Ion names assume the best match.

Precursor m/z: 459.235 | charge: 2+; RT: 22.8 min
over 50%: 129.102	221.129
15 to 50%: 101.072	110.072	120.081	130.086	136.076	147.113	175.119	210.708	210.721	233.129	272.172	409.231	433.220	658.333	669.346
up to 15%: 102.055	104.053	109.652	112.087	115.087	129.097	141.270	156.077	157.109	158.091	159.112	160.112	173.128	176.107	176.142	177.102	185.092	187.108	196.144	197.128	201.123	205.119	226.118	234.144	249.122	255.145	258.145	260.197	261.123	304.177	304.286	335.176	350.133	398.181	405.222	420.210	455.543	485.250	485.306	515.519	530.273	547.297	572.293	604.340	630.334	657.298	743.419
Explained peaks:
110.07: imm H
112.09: imm R-NH3
120.08: imm F
136.08: imm Y
157.11: y1-H2O
158.09: y1-NH3
175.12: y1
221.13: a2
233.13: internal PY-CO
249.12: b2
255.15: y2-NH3
261.12: internal PY
272.17: y2
335.18: y5²⁺
398.18: internal PYH
409.23: y3
572.29: y4
669.35: y5
Top hit: TFPYHPR
Assignment confidence: high
Competing matches: none found
Modified residues: none
Monoisotopic mass: 916.4555 Da
Matched intensity: 45%
Backbone bonds with an ion: 5 of 6
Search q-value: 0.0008
Observed mass: 916.455 Da

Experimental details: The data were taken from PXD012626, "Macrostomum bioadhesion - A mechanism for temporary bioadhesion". The sample derives from Macrostomum lignano. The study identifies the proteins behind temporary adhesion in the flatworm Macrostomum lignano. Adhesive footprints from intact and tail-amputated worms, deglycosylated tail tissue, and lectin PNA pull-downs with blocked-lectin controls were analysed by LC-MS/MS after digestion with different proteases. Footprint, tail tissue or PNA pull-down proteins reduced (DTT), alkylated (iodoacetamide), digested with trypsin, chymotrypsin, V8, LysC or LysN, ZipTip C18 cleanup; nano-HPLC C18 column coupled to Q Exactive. The sample: strain: DV1. Digest: trypsin. Tandem mass spectra were obtained on Q Exactive by means of HCD fragmentation.